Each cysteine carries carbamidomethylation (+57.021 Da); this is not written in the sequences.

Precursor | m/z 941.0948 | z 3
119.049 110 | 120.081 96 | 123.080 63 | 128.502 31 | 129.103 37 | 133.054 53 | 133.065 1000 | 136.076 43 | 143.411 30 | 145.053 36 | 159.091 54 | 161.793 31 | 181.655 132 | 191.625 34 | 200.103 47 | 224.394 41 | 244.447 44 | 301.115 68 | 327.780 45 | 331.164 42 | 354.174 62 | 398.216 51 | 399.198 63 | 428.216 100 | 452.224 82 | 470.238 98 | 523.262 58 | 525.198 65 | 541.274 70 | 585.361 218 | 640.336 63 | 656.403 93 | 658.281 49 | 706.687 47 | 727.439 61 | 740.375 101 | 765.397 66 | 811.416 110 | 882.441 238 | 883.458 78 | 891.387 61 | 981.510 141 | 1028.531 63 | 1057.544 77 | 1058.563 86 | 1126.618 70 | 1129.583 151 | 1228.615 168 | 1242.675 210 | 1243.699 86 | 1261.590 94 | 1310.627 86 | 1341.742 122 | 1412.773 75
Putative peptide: QGDPGSSVFFSSWEDDVVAANLDHNK, 90%
Modified residues: none
Theoretical neutral mass: 2820.2627 Da
Error: -0.1 ppm
Explained intensity: 20%
Cleavages seen: 7 of 25
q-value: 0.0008
Source protein: Protein translocase subunit SecA 2 (secA2, P9WGP3)
Ion assignments:
119.049 110 [?] | 120.081 96 [Imm-F] | 123.080 63 [?] | 128.502 31 [?] | 129.103 37 [y_1-H2O] | 133.054 53 [?] | 133.065 1000 [?] | 136.076 43 [?] | 143.411 30 [?] | 145.053 36 [?] | 159.091 54 [Imm-W] | 161.793 31 [?] | 181.655 132 [?] | 191.625 34 [?] | 200.103 47 [?] | 224.394 41 [?] | 244.447 44 [?] | 301.115 68 [b_3] | 327.780 45 [?] | 331.164 42 [?] | 354.174 62 [?] | 398.216 51 [y_3] | 399.198 63 [?] | 428.216 100 [?] | 452.224 82 [?] | 470.238 98 [?] | 523.262 58 [?] | 525.198 65 [b_6-NH3] | 541.274 70 [?] | 585.361 218 [?] | 640.336 63 [?] | 656.403 93 [?] | 658.281 49 [?] | 706.687 47 [?] | 727.439 61 [?] | 740.375 101 [y_6] | 765.397 66 [?] | 811.416 110 [y_7] | 882.441 238 [y_8] | 883.458 78 [?] | 891.387 61 [?] | 981.510 141 [y_9] | 1028.531 63 [?] | 1057.544 77 [?] | 1058.563 86 [?] | 1126.618 70 [?] | 1129.583 151 [?] | 1228.615 168 [?] | 1242.675 210 [?] | 1243.699 86 [?] | 1261.590 94 [?] | 1310.627 86 [y_12] | 1341.742 122 [?] | 1412.773 75 [?]
Another precursor seems to contribute: AAGAGAAAVLTDWAAPVIEK [z=2] - b_3 200.10, b_6 399.20, b_7 470.24, b_8 541.27, y_5 585.36, y_6 656.40, y_7 727.44, y_10 1129.58, y_11 1242.68, y_12 1341.74, y_13 1412.77

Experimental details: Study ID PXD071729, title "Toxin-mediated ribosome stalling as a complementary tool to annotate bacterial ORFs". Species: Mycobacterium tuberculosis H37Rv. Digest: trypsin. Instrument | Orbitrap Eclipse.